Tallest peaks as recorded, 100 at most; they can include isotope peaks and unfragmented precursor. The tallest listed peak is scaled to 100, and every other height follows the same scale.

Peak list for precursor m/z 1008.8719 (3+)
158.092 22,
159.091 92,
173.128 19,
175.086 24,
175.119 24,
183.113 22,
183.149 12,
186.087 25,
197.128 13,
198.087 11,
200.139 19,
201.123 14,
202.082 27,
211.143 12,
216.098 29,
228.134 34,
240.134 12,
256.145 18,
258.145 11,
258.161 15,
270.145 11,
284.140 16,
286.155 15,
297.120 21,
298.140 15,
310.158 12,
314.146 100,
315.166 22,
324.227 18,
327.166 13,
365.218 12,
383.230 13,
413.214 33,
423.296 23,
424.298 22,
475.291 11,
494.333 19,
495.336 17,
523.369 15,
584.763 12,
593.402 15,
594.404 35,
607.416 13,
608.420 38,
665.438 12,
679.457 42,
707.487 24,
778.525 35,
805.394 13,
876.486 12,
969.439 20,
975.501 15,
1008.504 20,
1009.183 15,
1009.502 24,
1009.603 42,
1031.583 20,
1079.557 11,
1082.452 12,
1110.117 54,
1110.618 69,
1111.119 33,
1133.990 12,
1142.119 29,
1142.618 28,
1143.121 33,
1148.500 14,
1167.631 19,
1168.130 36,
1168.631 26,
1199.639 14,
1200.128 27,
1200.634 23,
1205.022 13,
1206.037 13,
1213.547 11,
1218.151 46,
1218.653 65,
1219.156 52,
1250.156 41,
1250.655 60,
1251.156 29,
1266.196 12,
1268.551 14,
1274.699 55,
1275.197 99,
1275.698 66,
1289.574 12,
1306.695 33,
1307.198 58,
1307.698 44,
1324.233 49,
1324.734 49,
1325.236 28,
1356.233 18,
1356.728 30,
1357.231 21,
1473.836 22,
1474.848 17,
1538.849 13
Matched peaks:
- y1, 175.119
- y20^2, 1142.119
- y21^2, 1199.639
- y22^2, 1250.156
- y23^2, 1306.695
- y24^2, 1356.233
- b2, 186.087
- b3, 314.146
- b4, 413.214
- y13-64, 1473.836
- y20-64^2, 1110.117
- y21-64^2, 1167.631
- y22-64^2, 1218.151
- y23-64^2, 1274.699
- y24-64^2, 1324.233
- b3-17, 297.120
- a2, 158.092
- y20-64^2 13C, 1110.618
- y20-64^2 13C2, 1111.119
- y20^2 13C, 1142.618
- y20^2 13C2, 1143.121
- y21-64^2 13C, 1168.130
- y21-64^2 13C2, 1168.631
- y22-64^2 13C, 1218.653
- y22-64^2 13C2, 1219.156
- y22^2 13C, 1250.655
- y22^2 13C2, 1251.156
- y23-64^2 13C, 1275.197
- y23-64^2 13C2, 1275.698
- y23^2 13C, 1307.198
- y23^2 13C2, 1307.698
- y24-64^2 13C, 1324.734
- y24-64^2 13C2, 1325.236
- y24^2 13C, 1356.728
- y24^2 13C2, 1357.231
- y13-64 13C, 1474.848
Potential peptides: {"NAQVLTDGTFVQGRPPLLLYGTM[Oxidation]VYVR": "high, 90%"}
Elemental formula: C137H218N36O39S
Theoretical neutral mass: 3023.5903 Da
Matched intensity: 54%
Cleavages seen: 7 of 26
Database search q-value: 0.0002
Protein: Acyl-coenzyme A oxidase (Dmel\CG4586, Q9W3U0)
Species: Drosophila melanogaster
Observed mass: 3023.594 Da
Order not fixed by the main ion series: N1-A2, G8-V26

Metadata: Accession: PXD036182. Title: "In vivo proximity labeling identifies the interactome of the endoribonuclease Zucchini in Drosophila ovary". Source species: Drosophila melanogaster. Protease for the digest: trypsin. Measured on Orbitrap Eclipse (HCD).